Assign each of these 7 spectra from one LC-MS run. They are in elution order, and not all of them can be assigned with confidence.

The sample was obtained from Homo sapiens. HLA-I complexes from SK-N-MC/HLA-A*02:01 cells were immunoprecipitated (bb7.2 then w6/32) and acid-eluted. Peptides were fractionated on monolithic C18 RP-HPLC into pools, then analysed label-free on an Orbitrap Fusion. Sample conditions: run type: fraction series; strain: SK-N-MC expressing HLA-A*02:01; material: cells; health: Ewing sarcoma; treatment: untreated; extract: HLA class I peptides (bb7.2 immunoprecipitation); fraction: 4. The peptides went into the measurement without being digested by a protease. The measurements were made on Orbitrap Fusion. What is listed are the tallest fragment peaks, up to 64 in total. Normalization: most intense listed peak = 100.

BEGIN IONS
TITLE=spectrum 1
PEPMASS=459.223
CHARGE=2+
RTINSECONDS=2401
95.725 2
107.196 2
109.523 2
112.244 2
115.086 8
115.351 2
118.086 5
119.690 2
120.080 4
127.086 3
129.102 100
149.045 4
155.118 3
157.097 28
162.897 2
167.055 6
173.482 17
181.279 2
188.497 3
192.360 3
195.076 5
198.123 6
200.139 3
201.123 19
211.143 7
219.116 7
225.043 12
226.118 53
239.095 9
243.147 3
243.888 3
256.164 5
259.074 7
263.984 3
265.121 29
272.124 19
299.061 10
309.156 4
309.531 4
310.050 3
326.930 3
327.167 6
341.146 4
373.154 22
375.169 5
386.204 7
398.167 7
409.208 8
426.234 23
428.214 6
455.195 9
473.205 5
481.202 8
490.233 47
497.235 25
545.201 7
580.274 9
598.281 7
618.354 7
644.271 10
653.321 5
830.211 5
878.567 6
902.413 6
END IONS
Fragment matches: 118.086: y1; 129.102: a2; 157.097: b2; 201.123: y2-CH4SO; 256.164: b3; 265.121: y2; 272.124: VGD internal; 341.146: DPQ internal; 373.154: PQM[+15.9949] internal; 375.169: y3-H2O; 398.167: GDPQ internal; 426.234: y4-CH4SO; 428.214: b5; 473.205: y4-NH3; 490.233: y4; 598.281: y6-CH4SO; 644.271: y6-H2O; 653.321: b7
Candidate: GVVGDPQM[+15.9949]V
Probability correct: 99%
Mods: oxidation on M8
Matched intensity: 53%
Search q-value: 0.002
From protein: Transcription factor E2-alpha (TCF3, P15923)

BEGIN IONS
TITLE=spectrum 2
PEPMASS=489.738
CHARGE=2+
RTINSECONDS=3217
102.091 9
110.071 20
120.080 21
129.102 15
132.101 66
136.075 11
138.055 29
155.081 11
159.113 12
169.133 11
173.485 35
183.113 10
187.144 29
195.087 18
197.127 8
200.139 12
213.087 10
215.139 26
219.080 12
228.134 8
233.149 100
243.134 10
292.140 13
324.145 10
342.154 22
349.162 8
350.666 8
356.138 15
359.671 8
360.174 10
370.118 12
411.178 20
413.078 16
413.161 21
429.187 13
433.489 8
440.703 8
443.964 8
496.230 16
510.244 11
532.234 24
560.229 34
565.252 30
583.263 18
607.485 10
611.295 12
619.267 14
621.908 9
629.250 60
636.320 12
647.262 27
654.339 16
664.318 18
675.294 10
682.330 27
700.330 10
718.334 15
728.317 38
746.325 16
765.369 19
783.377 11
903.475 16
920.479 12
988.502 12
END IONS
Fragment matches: 110.071: imm(H); 120.080: imm(F); 132.101: y1; 155.081: b2-CH4SO; 215.139: y2-H2O; 219.080: b2; 233.149: y2; 292.140: b3-CH4SO; 342.154: HGF internal; 349.162: b4-CH4SO; 356.138: b3; 413.161: b4; 429.187: HGFS internal; 496.230: b5-CH4SO; 532.234: a5; 560.229: b5; 583.263: b6-CH4SO; 619.267: a6; 629.250: b6-H2O; 647.262: b6; 682.330: b7-CH4SO; 718.334: a7; 728.317: b7-H2O; 746.325: b7; 783.377: b8-CH4SO
Candidate: AM[+15.9949]HGFSVTL
Probability correct: 65%
Competing matches: HYQMSVTL (prob. 30%)
Different peptides fit this precursor.

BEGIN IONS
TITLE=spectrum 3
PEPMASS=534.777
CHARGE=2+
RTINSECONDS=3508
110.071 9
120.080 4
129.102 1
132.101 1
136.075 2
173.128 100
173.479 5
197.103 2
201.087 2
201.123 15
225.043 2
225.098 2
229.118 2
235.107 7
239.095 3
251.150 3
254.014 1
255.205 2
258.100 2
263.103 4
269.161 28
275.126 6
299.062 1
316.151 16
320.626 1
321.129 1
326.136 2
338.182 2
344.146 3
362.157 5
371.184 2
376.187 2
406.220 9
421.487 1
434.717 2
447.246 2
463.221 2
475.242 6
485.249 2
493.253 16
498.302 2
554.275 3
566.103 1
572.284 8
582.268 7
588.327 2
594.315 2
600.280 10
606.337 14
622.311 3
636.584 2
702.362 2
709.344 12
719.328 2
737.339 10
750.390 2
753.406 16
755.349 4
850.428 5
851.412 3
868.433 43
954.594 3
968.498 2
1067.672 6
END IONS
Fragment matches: 110.071: imm(H); 120.080: imm(F); 132.101: y1; 173.128: a2; 197.103: SH-CO internal; 201.123: b2; 225.098: SH internal; 229.118: ID internal; 235.107: DF-CO internal; 251.150: y2-H2O; 263.103: DF internal; 269.161: y2; 275.126: HH internal; 316.151: b3; 338.182: LSH internal; 344.146: SHH-H2O internal; 362.157: SHH internal; 376.187: IDF internal; 406.220: y3; 434.717: y7++; 463.221: b4; 475.242: y4-H2O; 485.249: FLSH internal; 493.253: y4; 588.327: y5-H2O; 606.337: y5; 753.406: y6; 850.428: y7-H2O; 868.433: y7
Candidate: SIDFLSHHL
Probability correct: 99%
Mods: none
Matched intensity: 74%
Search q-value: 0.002
From protein: Insulin receptor substrate 2 (IRS2, Q9Y4H2)

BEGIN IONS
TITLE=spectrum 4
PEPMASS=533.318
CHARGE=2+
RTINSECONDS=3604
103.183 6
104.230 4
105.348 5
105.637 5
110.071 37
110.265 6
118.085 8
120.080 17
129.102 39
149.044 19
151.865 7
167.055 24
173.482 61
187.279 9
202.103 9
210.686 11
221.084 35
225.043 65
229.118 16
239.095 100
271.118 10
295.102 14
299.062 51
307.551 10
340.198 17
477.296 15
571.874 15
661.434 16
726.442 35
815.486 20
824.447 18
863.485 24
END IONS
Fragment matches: 110.071: imm(H); 340.198: y3; 726.442: b6; 824.447: y7; 863.485: b7
Candidate: KLEEILHLA
Probability correct: 90%
Mods: none
Matched intensity: 18%
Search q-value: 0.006
From protein: Calcium-dependent secretion activator 2 (CADPS2, Q86UW7)

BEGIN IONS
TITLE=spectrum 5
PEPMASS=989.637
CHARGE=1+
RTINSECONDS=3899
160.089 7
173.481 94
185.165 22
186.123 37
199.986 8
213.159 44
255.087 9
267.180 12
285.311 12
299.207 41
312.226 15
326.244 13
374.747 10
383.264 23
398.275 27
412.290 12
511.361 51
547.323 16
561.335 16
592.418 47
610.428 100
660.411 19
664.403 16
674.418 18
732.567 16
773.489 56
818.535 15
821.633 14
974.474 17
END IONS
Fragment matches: 185.165: a2; 186.123: GK internal; 213.159: b2; 299.207: LGK internal; 326.244: b3; 383.264: b4; 398.275: LGKV internal; 412.290: LLGK internal; 511.361: b5; 592.418: b6-H2O; 610.428: b6; 664.403: y6; 773.489: b7
Candidate: VLLGKVYVV
Probability correct: 99%
Mods: none
Matched intensity: 62%
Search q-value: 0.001
From protein: Kelch-like protein 24 (KLHL24, Q6TFL4)

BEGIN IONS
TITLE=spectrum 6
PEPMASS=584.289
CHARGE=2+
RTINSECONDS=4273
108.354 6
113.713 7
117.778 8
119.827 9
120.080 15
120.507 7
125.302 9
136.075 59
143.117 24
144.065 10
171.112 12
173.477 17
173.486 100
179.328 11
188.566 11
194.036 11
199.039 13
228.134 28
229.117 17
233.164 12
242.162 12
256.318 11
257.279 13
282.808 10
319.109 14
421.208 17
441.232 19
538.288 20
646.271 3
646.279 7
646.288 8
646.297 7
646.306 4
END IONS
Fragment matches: no ion series assigned
Candidate: unassigned

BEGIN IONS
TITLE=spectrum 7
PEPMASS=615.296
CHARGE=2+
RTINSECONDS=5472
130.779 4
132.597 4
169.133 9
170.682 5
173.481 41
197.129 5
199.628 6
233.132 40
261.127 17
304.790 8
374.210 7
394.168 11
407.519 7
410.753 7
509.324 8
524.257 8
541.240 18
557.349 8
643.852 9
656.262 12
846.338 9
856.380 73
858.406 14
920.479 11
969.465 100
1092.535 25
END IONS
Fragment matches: 197.129: b2-CH4SO; 233.132: a2; 261.127: b2; 374.210: b3; 856.380: b7; 969.465: b8
Candidate: M[+15.9949]LLETDHINQ
Probability correct: 90%
Mods: oxidation on M1
Matched intensity: 52%
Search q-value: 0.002
From protein: Mediator of RNA polymerase II transcription subunit 23 (MED23, Q9ULK4)